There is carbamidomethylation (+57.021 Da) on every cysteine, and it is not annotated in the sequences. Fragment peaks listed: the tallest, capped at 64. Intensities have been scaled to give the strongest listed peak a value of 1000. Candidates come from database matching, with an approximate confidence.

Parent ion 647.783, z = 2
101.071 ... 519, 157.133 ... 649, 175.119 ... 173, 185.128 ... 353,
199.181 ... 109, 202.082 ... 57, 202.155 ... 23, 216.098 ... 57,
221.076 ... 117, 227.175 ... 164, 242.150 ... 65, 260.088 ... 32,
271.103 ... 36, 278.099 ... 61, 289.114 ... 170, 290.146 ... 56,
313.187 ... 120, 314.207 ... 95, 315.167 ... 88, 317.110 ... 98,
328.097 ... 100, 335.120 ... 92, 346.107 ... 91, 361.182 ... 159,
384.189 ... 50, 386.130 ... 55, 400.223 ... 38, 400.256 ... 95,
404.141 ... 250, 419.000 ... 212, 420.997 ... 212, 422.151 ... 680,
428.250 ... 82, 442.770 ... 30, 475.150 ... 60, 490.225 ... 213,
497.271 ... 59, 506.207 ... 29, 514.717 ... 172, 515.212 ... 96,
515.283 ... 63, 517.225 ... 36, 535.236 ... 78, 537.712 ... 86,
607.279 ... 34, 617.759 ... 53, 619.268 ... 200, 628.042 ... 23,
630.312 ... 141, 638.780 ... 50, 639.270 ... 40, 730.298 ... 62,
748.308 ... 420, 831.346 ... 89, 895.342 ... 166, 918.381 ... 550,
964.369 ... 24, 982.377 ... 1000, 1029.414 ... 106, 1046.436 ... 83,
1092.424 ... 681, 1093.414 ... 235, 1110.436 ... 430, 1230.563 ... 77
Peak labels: [(175.119, "y1"), (290.146, "y2"), (361.182, "y3"), (490.225, "y4"), (619.268, "y5"), (748.308, "y6"), (895.342, "y7"), (982.377, "y8"), (1110.436, "y9"), (185.128, "b2"), (313.187, "b3"), (400.223, "b4"), (730.298, "y6-H2O"), (831.346, "y7-CH4SO"), (918.381, "y8-CH4SO"), (964.369, "y8-H2O"), (1046.436, "y9-CH4SO"), (1092.424, "y9-H2O"), (1093.414, "y9-NH3"), (157.133, "a2"), (638.780, "p-H2O++"), (639.270, "p-NH3++"), (216.098, "internal QS"), (242.150, "internal LQ"), (101.071, "imm(Q)")]
Shortlist:
1. ALQSM(ox)EEEADR | 99%
Mods: oxidation on M5
Formula: C50H83N15O23S
Monoisotopic mass: 1293.5507 Da
Measured neutral mass: 1293.551 Da

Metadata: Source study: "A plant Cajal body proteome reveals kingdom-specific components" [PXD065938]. The specimen is from Nicotiana benthamiana. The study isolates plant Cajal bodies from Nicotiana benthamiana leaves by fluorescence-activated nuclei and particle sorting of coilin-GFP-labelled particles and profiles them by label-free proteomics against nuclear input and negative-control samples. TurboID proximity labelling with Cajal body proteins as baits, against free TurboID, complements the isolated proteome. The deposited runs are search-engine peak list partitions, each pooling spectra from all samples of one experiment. Experimental condition: material: leaf nuclear fractions and isolated Cajal bodies; extract: fluorescence-activated sorted nuclei and particles, crosslink reversed; method: label-free, Orbitrap Exploris 480, top20 HCD; pooled peak list. Proteolysis: trypsin. The peak lists were processed by MaxQuant, which moves fragments of known charge to their 1+ m/z.